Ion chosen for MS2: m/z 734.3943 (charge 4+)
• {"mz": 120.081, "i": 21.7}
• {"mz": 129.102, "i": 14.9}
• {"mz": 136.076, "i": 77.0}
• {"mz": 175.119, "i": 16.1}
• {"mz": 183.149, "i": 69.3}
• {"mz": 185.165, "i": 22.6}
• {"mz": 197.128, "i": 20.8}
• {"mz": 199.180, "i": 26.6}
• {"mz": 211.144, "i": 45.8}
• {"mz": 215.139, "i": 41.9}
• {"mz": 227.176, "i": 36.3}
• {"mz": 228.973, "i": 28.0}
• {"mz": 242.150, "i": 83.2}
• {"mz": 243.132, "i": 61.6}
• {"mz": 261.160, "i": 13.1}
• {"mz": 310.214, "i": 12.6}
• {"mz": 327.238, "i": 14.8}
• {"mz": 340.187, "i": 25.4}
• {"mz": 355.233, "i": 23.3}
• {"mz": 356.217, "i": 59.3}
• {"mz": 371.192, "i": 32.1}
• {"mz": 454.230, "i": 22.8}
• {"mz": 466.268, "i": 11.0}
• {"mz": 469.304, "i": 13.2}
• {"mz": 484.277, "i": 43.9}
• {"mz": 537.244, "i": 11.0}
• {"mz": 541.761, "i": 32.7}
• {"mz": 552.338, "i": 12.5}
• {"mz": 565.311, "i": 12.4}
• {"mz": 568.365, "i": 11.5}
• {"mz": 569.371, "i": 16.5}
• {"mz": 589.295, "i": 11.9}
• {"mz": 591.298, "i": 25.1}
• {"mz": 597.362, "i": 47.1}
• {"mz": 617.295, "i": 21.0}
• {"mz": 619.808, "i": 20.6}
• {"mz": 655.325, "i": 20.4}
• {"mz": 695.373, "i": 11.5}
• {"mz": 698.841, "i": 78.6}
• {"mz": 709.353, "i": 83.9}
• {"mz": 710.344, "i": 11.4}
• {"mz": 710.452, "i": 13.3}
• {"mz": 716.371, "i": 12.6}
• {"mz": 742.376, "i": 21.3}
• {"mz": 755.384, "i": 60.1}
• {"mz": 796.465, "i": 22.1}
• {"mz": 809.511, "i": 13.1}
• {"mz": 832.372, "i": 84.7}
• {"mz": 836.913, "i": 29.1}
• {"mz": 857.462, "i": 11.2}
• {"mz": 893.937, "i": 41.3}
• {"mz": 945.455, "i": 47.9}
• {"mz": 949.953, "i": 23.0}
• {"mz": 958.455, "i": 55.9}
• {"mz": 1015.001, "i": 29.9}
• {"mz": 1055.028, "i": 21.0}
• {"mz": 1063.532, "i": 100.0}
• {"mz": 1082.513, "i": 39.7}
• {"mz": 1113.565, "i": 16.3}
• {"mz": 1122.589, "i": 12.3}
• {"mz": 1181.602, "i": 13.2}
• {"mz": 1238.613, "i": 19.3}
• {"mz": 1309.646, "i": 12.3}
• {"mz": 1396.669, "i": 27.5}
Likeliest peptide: GAIIELLVPLENYLSAGVHIGTHTC[Carbamidomethyl]TR
P(correct): 0.99
Mods: carbamidomethylation on C25 | Chemical formula: C130H212N36O39S | Precursor error: +1.6 ppm | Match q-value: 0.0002
Annotated peaks: Imm-Y 136.08 | y1 175.12 | int. PL-CO 183.15 | int. VP 197.13 | int. II-CO 199.18 | int. PL 211.14 | int. IE-CO 215.14 | int. II 227.18 | b3 242.15 | int. IE 243.13 | int. LVP 310.21 | a4 327.24 | int. PLE 340.19 | b4 355.23 | int. IIE 356.22 | int. PLEN 454.23 | b5-H2O 466.27 | int. IIEL 469.30 | b5 484.28 | y4 537.24 | y9²⁺ 541.76 | y10²⁺ 591.30 | b6 597.36 | int. PLENY 617.30 | y11²⁺ 619.81 | y12²⁺ 655.33 | y13²⁺ 698.84 | y19³⁺ 709.35 | b7 710.45 | y20³⁺ 742.38 | y14²⁺ 755.38 | b8 809.51 | y7 832.37 | y15²⁺ 836.91 | y16²⁺ 893.94 | y8 945.46 | y17-NH3²⁺ 949.95 | y17²⁺ 958.46 | y18²⁺ 1015.00 | y19²⁺ 1063.53 | y9 1082.51 | y11 1238.61 | y12 1309.65 | y13 1396.67

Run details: Experimental condition: organism: Metallosphaera javensis and Candidatus Micrarchaeota ARM-1; material: whole cells; treatment: co-culture with symbiont ARM-1. The proteins were cleaved with trypsin. Data were collected with HCD fragmentation on Orbitrap Exploris 480.